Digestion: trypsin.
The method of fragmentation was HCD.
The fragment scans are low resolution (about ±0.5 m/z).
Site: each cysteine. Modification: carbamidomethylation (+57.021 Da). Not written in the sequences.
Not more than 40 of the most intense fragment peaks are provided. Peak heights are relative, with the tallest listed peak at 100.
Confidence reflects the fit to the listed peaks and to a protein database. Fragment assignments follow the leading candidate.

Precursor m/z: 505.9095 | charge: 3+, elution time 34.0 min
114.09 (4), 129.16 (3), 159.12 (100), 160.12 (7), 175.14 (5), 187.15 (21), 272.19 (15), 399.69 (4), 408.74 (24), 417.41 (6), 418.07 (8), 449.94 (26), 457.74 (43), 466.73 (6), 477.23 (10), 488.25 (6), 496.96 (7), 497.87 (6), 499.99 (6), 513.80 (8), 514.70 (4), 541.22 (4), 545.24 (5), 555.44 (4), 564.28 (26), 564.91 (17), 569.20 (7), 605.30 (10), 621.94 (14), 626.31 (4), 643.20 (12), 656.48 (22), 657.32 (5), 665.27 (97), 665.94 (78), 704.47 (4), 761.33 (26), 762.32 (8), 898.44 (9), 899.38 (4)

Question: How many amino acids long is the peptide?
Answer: The peptide has 16 residues.

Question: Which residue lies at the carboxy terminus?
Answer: R (arginine).

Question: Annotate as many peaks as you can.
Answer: 175.14 = y1, 477.23 = y5, 605.30 = y6, 704.47 = y7, 761.33 = y8, 898.44 = y9, 449.94 = y9++, 513.80 = y11++, 564.28 = y12++, 621.94 = y13++, 665.27 = y14++, 187.15 = b2, 555.44 = y12-H2O++, 656.48 = y14-H2O++, 159.12 = a2, 499.99 = precursor-H2O+++, 762.32 = y8 iso1, 899.38 = y9 iso1

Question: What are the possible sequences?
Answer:
1. SVSDTGAHGVQGSSAR, 0.99

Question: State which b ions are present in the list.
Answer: b2.

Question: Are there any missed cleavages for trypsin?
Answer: The peptide contains none.